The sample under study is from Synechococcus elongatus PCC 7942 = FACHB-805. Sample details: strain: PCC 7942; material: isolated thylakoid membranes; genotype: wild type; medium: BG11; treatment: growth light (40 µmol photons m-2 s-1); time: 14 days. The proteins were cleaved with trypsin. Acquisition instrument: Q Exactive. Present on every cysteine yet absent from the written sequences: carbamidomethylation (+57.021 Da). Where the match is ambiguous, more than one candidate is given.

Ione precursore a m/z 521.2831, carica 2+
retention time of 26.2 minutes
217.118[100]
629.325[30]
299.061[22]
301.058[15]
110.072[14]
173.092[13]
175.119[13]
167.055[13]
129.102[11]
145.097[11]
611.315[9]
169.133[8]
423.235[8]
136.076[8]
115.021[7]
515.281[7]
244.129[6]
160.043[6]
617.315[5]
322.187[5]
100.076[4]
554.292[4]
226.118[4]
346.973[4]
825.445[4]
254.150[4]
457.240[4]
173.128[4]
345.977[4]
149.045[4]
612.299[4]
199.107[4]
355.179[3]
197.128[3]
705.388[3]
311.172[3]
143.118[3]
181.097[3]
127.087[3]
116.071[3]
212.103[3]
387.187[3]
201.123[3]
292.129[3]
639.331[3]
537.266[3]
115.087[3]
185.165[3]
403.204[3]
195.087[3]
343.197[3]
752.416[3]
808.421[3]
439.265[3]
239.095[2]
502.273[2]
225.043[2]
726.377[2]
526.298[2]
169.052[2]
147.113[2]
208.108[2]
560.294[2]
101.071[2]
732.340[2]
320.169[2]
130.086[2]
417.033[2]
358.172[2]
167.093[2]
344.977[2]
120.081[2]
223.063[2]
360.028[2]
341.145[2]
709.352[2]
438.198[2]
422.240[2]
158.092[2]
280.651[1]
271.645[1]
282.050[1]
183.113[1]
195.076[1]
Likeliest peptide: ATVDKNPVPT
Reliability: 0.99
Mods: none; Calculated monoisotopic mass: 1040.5502 Da; Intensity explained: 50%; Bonds covered: 6 of 9; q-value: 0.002; Neutral mass: 1040.552 Da; Termini: one end was not made by the enzyme; Order not fixed by the main ion series: A1-T2, V3-D4, P9-T10
Assignments:
y2 217.118
b6 629.325
b2 173.092
a2 145.097
b6-H2O 611.315
int(PV-CO) 169.133
b5 515.281
int(DK) 244.129
b8 825.445
b3-H2O 254.150
int(VDKN) 457.240
int(TV-CO) 173.128
b6-NH3 612.299
y2-H2O 199.107
b7-NH3²⁺ 355.179
int(PV) 197.128
int(NPV) 311.172
int(NP) 212.103
b4 387.187
int(TV) 201.123
int(VDK) 343.197
b8-NH3 808.421
int(KNPV) 439.265
b7 726.377
int(DKN) 358.172
b7-NH3 709.352
int(TV-H2O) 183.113